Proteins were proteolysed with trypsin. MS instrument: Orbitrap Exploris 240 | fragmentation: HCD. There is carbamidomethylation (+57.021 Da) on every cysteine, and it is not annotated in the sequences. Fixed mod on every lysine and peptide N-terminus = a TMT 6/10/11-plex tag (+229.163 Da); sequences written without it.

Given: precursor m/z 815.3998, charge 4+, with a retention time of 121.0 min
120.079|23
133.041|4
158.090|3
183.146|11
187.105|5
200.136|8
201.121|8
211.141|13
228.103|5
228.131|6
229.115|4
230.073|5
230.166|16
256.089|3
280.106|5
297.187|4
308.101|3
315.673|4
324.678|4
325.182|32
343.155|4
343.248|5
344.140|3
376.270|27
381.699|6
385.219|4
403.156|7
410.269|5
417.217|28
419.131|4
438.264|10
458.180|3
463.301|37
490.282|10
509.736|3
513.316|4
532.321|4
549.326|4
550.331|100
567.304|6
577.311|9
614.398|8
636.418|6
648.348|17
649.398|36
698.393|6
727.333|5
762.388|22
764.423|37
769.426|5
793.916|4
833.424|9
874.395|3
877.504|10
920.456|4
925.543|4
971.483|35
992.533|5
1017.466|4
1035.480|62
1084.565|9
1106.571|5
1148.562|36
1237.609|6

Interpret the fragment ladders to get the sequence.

The precursor, m/z 815.3998 with charge state 4+, has neutral mass 3257.570 Da.

The y ions, taken from the C-terminus, build up from water plus a proton (19.018):
y1 376.270: +357.252 = K(+229.16)
y2 463.301: +87.031 = S
y3 550.331: +87.030 = S
y4 649.398: +99.067 = V
y5 764.423: +115.025 = D
y6 877.504: +113.081 = L/I
y7 992.533: +115.029 = D
y8 1106.571: +114.038 = N
y9 1237.609: +131.038 = M
The whole peptide (MH+) lies 2020.97 above the last y ion, matching an open gap

Here is the b series, read from the N-terminus and starting from a proton (1.007):
b1 343.248: +342.241 = L/I with the terminal +229.16
b2 490.282: +147.034 = M(+15.99)
b3 577.311: +87.029 = S
b4 648.348: +71.037 = A
b5 762.388: +114.040 = N
b6 833.424: +71.036 = A
b7 920.456: +87.032 = S
b8 1035.480: +115.024 = D
b9 1148.562: +113.082 = L/I

From b 1148.562, y 1237.609 and the neutral mass: 873.41 = an open gap

Putting the steps together: LM[+15.9949]SANASDL<gap 873.41>MNDLDVSSK. This is not a full sequence. Any L could be I.

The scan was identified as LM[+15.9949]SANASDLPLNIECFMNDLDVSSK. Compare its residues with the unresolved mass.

- PLNIEC[+57.0215]F: calculated 873.405, observed 873.41
Total: 3257.602 Da calculated, 3257.570 Da from the precursor.

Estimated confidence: very strong
Interpreted peaks:
  120.079 imm. F
  133.041 imm. C(cam)
  183.146 int(LP-CO)
  187.105 int(VS)
  200.136 int(LN-CO)
  201.121 int(DL-CO)
  211.141 int(LP)
  228.131 int(LN)
  229.115 int(DL)
  230.073 int(ND)
  230.166 whole tag
  280.106 int(CF-CO)
  308.101 int(CF)
  325.182 int(PLN)
  343.155 int(NDL)
  343.248 b1
  344.140 int(DLD)
  376.270 y1
  403.156 int(IEC)
  438.264 int(LPLN)
  458.180 int(NDLD)
  463.301 y2
  490.282 b2
  513.316 b3-CH4SO
  532.321 y3-H2O
  550.331 y3
  567.304 int(PLNIE)
  577.311 b3
  648.348 b4
  649.398 y4
  698.393 b5-CH4SO
  727.333 int(PLNIEC)
  762.388 b5
  764.423 y5
  769.426 b6-CH4SO
  833.424 b6
  877.504 y6
  920.456 b7
  971.483 b8-CH4SO
  992.533 y7
  1017.466 b8-H2O
  1035.480 b8
  1084.565 b9-CH4SO
  1106.571 y8
  1148.562 b9
  1237.609 y9